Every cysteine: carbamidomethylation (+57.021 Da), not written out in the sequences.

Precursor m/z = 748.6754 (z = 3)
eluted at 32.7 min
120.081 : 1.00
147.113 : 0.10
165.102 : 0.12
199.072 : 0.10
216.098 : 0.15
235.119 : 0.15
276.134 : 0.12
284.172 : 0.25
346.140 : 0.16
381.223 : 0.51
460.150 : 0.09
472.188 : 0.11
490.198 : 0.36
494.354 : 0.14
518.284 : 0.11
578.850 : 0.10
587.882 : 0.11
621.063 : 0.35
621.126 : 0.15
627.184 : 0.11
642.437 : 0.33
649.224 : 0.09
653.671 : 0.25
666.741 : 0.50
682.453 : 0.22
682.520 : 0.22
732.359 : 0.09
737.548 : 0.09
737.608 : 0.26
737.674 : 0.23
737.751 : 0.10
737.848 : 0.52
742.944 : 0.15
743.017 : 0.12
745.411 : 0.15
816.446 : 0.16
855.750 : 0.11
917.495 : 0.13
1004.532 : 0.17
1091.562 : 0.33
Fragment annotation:
  147.113 y1 +K
  284.172 y2 +H
  381.223 y3 +P
  518.284 y4 +H
  745.411 y6 +NI
  816.446 y7 +A
  917.495 y8 +T
  1004.532 y9 +S
  1091.562 y10 +S
  199.072 b2-H2O
  346.140 b3-H2O
  216.098 int(SQ)
  235.119 int(HP)
  276.134 int(FQ)
  120.081 imm F
Leading candidate: ESFQNM[Oxidation]SQNASSTANIHPHK
Match confidence: probable
Modified residues: oxidation on M6 | Chemical formula: C92H142N30O34S | Explained intensity: 42% | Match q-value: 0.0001 | From protein: Rho GTPase-activating protein 21 (Arhgap21, Q6DFV3) | Precursor neutral mass: 2243.004 Da | Order not shown by the fragments: E1-A10, N15-I16

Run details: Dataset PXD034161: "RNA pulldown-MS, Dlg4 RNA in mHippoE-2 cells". Biological source: Mus musculus. The study seeks RNA-binding proteins that prefer m6A-modified RNA, using a biotinylated RNA bait from a known m6A site in the Dlg4 (PSD-95) mRNA 3'-UTR. Lysates of a mouse hippocampal cell line were pulled down with m6A-RNA, unmodified A-RNA or no RNA, and the eluates were compared by proteomics. Sample conditions: strain: mHippoE-2; material: hippocampal cell line lysate; extract: RNA pulldown, streptavidin-agarose, biotin elution. Proteins were proteolysed with trypsin. Mass spectrometer: Q Exactive HF.